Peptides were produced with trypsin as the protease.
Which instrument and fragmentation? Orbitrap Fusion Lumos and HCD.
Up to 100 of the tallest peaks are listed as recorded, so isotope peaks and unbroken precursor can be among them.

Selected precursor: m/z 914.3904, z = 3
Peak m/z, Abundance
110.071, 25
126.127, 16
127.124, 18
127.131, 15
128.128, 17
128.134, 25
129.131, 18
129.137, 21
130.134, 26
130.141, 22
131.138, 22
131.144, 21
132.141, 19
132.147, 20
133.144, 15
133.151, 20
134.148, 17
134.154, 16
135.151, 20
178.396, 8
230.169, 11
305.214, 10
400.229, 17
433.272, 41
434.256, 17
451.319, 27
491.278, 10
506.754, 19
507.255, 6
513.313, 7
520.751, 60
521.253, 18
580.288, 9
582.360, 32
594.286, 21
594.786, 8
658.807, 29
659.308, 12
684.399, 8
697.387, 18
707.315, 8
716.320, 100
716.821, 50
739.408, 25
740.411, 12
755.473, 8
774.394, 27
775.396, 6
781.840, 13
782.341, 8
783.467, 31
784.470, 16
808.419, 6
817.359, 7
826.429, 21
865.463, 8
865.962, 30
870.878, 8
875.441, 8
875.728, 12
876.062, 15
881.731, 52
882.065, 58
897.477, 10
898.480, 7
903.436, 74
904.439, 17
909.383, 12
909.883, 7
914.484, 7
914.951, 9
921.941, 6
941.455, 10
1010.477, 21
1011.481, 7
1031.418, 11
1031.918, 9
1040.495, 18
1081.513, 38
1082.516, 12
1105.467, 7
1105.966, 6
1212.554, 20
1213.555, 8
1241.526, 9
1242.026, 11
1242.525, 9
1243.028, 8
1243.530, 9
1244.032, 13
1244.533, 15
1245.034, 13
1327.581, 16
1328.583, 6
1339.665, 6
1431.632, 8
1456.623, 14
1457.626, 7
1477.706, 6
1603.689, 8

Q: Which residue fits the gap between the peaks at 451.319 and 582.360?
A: The match is methionine (M): gap 131.041, residue mass 131.040.

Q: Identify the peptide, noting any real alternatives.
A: (tmtpro)-EGPGEEHFEDMAS(ph)DEDMK(tmtpro), 0.99

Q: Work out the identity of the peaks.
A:
451.319	y1 +K(tmtpro)
582.360	y2 +M
697.387	y3 +D
826.429	y4 +E
941.455	y5 +D
434.256	b1 +(tmtpro)-E
491.278	b2 +G
774.394	b5 +PGE
903.436	b6 +E
1040.495	b7 +H
520.751	b7(2+)
594.286	b8(2+) +F
658.807	b9(2+) +E
1431.632	b10 +D
716.320	b10(2+)
781.840	b11(2+) +M
817.359	b12(2+) +A
808.419	y4-18
1010.477	y6-98
1081.513	y7-98
1212.554	y8-98
1327.581	y9-98
1456.623	y10-98
1603.689	y11-98
870.878	y12-98(2+)
1105.467	y17-98(2+)
707.315	b10-18(2+)
909.383	b14-98(2+)
1031.418	b16-98(2+)
875.441	a6
881.731	parent-98(3+)
110.071	imm H
305.214	intact tag
126.127	tag reporter
127.124	tag reporter
127.131	tag reporter
128.128	tag reporter
128.134	tag reporter
129.131	tag reporter
129.137	tag reporter
130.134	tag reporter
130.141	tag reporter
131.138	tag reporter
131.144	tag reporter
132.141	tag reporter
132.147	tag reporter
133.144	tag reporter
133.151	tag reporter
134.148	tag reporter
134.154	tag reporter
135.151	tag reporter
521.253	b7(2+) M+1
594.786	b8(2+) M+1
659.308	b9(2+) M+1
716.821	b10(2+) M+1
775.396	b5 M+1
782.341	b11(2+) M+1
882.065	parent-98(3+) M+1
904.439	b6 M+1
909.883	b14-98(2+) M+1
1011.481	y6-98 M+1
1031.918	b16-98(2+) M+1
1082.516	y7-98 M+1
1105.966	y17-98(2+) M+1
1213.555	y8-98 M+1
1328.583	y9-98 M+1
1457.626	y10-98 M+1

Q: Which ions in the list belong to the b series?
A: b1, b2, b5, b6, b7, b8, b9, b10, b11 and b12.

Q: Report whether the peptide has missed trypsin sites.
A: No, none.

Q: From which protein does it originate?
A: AT-rich interactive domain-containing protein 3A (ARID3A, Q99856), residues 107 to 124.

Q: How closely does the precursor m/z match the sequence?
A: The error is -1.4 ppm relative to the theoretical m/z of 914.3916.